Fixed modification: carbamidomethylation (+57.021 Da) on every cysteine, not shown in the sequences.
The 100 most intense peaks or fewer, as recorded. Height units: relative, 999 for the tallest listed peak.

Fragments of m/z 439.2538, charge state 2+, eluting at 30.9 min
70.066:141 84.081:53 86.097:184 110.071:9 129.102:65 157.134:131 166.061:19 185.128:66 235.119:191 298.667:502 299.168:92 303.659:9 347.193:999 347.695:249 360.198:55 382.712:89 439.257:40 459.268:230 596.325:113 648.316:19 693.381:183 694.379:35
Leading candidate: IAPHVQGR 0.99
Molecular formula: C38H64N14O10
Precursor mass error: +0.1 ppm
Bond coverage: 5 of 7
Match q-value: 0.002
From protein: Glutamate--tRNA ligase (gltX, Q88LF6)
Location: 351-358
Taxon: Pseudomonas putida
Annotated peaks:
360.20  y3+
459.27  y4+
596.33  y5+
298.67  y5++
693.38  y6+
347.19  y6++
382.71  y7++
185.13  b2+
157.13  a2+
439.26  precursor++
235.12  internal-PH
70.07  immonium P
86.10  immonium L/I
110.07  immonium H
299.17  y5++ iso1
347.70  y6++ iso1
694.38  y6+ iso1

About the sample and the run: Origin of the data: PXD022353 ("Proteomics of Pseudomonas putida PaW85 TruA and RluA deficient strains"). Sampled organism(s): Pseudomonas putida KT2440. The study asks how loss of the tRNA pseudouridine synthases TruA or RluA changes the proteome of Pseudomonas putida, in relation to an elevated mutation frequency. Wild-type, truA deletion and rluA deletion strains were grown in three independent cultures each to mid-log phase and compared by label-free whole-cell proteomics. Experimental condition: strain: PaW85 (KT2440 isogenic); material: whole cells; genotype: rluA deletion; medium: M9 glucose + casamino acids; time: mid-log phase. Protease used: trypsin. Spectra were acquired on LTQ Orbitrap XL.